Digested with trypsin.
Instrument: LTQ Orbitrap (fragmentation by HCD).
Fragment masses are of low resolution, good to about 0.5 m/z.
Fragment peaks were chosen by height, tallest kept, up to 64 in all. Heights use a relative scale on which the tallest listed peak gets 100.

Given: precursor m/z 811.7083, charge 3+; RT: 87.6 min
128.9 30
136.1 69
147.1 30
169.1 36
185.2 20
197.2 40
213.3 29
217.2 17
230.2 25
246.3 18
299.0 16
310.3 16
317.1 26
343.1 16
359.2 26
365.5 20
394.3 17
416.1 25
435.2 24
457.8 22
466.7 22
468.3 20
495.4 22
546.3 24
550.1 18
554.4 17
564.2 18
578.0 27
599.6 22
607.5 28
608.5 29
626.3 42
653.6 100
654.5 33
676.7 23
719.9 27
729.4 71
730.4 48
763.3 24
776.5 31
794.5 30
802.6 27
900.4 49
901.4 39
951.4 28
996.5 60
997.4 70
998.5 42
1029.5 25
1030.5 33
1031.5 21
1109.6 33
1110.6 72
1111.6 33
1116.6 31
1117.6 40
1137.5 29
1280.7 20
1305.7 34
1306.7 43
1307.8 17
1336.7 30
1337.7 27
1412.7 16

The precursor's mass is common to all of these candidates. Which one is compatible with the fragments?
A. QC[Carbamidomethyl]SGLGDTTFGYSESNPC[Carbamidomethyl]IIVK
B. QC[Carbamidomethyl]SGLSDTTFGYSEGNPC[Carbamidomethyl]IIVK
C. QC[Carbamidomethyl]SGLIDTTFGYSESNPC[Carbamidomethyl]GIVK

Best fit: B
b and y ion matches: 8 for A, 12 for B and 8 for C.

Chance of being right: 99%
Peak assignments: y6 729.4, imm. Y 136.1, y8 900.4, y10 1116.6, y12 1336.7, y1 147.1, b11++ 578.0, y12 13C 1337.7, b6++ or y5++ 317.1, y3 359.2, y9 1029.5, y2 246.3, b4++ 217.2